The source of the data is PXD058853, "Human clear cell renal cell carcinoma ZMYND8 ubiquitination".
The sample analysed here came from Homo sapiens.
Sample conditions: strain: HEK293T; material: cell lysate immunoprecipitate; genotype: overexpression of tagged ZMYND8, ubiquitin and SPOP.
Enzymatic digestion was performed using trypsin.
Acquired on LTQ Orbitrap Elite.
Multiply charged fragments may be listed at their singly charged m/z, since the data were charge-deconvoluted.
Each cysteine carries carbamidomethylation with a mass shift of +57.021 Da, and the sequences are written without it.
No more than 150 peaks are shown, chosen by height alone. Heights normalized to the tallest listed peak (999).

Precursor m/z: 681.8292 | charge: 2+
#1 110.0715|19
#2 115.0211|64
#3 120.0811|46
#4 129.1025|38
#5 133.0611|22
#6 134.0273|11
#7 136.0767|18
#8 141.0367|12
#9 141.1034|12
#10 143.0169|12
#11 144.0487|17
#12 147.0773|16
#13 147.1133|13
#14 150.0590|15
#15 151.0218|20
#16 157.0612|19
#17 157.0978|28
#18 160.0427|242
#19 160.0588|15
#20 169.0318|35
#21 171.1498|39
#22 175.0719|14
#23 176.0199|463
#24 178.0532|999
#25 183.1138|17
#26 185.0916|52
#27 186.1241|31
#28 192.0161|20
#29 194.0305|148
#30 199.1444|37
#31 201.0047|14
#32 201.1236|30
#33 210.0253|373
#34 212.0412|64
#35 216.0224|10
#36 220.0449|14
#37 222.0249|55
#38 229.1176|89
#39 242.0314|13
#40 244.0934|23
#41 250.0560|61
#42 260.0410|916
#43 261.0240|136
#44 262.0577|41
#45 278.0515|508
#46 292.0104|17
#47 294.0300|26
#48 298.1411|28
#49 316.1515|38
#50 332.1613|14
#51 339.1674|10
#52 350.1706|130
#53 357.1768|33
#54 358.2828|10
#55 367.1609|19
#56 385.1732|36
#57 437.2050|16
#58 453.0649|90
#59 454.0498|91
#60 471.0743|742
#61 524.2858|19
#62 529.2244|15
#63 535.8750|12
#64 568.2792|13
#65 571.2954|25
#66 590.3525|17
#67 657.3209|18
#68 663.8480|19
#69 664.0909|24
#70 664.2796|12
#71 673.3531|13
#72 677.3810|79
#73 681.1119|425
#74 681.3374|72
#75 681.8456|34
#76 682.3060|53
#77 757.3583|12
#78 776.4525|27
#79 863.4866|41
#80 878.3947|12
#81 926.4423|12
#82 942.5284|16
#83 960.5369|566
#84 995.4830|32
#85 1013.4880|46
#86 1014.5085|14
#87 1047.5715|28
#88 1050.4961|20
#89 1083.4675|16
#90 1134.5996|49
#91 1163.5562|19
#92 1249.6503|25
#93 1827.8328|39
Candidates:
1. ENIKPNETSPSF	45%
Identified fragments: y3 = 350.1706 | y4 = 437.2050 | y8 = 878.3947 | b2 = 244.0934 | b3 = 357.1768 | b8 = 926.4423 | b9 = 1013.4880 | y3-H2O = 332.1613 | b3-H2O = 339.1674 | b9-H2O = 995.4830 | immonium F = 120.0811